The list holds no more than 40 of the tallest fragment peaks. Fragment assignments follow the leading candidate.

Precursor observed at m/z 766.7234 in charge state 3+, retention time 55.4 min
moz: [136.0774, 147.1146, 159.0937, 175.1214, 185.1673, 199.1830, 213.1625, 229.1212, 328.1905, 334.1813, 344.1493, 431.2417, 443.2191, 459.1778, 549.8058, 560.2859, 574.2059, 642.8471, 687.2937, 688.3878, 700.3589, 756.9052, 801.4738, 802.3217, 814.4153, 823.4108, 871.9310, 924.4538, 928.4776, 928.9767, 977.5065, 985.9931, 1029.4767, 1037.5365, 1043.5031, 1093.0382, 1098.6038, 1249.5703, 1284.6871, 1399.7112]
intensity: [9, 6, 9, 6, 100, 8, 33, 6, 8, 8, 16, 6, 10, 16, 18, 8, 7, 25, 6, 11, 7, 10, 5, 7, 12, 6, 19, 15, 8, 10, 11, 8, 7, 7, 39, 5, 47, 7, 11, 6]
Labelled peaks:
mz,ion
159.0937,imm. W
175.1214,y(1)
185.1673,a(2)
213.1625,b(2)
229.1212,internal DL
328.1905,b(3)
344.1493,internal DDL
431.2417,y(3)
443.2191,b(4)
459.1778,internal DDLD
549.8058,y(9)^2
560.2859,y(4)
642.8471,y(10)^2
688.3878,y(5)
700.3589,y(11)^2
756.9052,y(12)^2
801.4738,y(6)
814.4153,y(13)^2
871.9310,y(14)^2
928.4776,y(15)^2
928.9767,y(15)^2 iso1
985.9931,y(16)^2
1043.5031,y(17)^2
1093.0382,y(18)^2
1098.6038,y(9)
1284.6871,y(10)
1399.7112,y(11)
First choice: LVDDLDDLDWPEAIKEQQR [0.99]
Mods: none; Formula: C100H156N26O36; Mass error: +13.4 ppm; Matched intensity: 81%; Bonds covered: 15 of 18; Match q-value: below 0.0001; Measured neutral mass: 2297.148 Da; Residues the ladder does not order: P11-A13

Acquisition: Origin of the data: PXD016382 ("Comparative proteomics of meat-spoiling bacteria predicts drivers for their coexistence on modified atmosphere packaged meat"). Recorded for this sample: material: bacterial cells; medium: meat simulation medium; time: exponential growth phase. The peptides result from digestion with trypsin. Acquired on Q Exactive HF-X with HCD.